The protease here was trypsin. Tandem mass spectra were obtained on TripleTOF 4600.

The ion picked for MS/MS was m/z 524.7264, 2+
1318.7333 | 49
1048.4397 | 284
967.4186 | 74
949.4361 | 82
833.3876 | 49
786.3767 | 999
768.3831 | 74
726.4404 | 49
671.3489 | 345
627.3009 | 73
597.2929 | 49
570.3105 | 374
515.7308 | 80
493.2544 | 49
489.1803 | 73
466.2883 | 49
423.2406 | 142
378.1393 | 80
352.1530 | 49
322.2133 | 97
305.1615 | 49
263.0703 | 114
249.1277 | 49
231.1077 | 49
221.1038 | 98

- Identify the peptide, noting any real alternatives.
  DM[Oxidation]DTFTFR 99%

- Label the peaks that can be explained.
  423.2406	y3
570.3105	y4
671.3489	y5
786.3767	y6
263.0703	b2
305.1615	y2-NH3
1048.4397	parent

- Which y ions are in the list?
  y3, y4, y5 and y6.

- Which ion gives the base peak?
  The peak at m/z 786.3767 comes from y6, that is, the last 6 residues (DTFTFR), charge 1+.

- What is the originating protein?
  Methylmalonate-semialdehyde/malonate-semialdehyde dehydrogenase [acylating], mitochondrial (aldh6a1.S, A0A974C2C5), residues 154 to 161 (not unique: other genes encoding it, 2).